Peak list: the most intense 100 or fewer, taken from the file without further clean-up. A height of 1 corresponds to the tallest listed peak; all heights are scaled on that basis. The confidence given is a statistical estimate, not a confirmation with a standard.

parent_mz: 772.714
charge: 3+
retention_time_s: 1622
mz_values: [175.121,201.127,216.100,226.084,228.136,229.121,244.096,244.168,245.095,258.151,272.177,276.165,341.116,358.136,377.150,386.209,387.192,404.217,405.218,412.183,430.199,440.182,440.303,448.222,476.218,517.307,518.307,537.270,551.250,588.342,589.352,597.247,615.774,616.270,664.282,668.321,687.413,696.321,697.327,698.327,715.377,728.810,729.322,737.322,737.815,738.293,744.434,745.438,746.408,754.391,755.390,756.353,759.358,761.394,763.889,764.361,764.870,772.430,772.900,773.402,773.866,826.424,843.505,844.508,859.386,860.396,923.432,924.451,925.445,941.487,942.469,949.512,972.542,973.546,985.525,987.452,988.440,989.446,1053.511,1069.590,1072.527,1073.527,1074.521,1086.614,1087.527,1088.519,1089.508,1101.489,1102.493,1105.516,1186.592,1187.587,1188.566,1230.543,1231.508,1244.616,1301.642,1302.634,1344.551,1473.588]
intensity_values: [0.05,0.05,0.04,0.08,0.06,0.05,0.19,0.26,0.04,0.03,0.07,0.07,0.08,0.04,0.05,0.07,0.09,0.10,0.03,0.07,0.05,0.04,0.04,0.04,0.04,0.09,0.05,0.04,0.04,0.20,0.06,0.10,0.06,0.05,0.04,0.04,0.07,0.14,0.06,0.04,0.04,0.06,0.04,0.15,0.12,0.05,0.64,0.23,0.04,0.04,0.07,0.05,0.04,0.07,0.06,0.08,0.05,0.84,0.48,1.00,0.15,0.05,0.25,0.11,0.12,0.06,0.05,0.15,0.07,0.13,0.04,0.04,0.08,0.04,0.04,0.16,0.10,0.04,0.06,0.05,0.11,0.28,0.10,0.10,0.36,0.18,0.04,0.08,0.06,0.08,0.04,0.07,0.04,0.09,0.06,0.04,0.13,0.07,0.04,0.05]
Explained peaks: a2 at 201.127, int(GVA) at 228.136, b2 at 229.121, y2-H2O at 258.151, y3-H2O at 386.209, y3-NH3 at 387.192, y3 at 404.217, y3 iso1 at 405.218, b7++ at 430.199, y4 at 517.307, y4 iso1 at 518.307, b9++ at 551.250, y5 at 588.342, b5 at 597.247, b10++ at 615.774, b10++ iso1 at 616.270, b11-NH3++ at 664.282, y6 at 687.413, b6 at 696.321, b6 iso1 at 697.327, b6 iso2 at 698.327, b12-NH3++ at 728.810, b12++ at 737.322, y7 at 744.434, y7 iso1 at 745.438, y8 at 843.505, y8 iso1 at 844.508, b7 at 859.386, b7 iso1 at 860.396, y9 at 972.542, y9 iso1 at 973.546, b8 at 987.452, b9 at 1101.489, b9 iso1 at 1102.493, b10 at 1230.543, b11 at 1344.551
Possible identities:
#1 IDC[+57.0215]AHVYQNENEVGVAIQEK | 0.99
Modifications: carbamidomethylation on C3 | Formula: C98H154N28O35S | Calculated monoisotopic mass: 2315.0852 Da | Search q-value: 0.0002 | Protein match: Aldo-keto reductase family 1 member B1 (AKR1B1, P15121) | Protein positions: 43-62 | Neutral mass: 2315.120 Da

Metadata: Sample species: Homo sapiens. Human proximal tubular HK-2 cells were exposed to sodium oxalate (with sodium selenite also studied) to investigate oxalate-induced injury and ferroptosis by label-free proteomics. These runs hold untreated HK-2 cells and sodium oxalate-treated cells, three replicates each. The sample: strain: HK-2; material: cells. Digestion protease: trypsin. The measurements used Q Exactive as the mass spectrometer and HCD for fragmentation.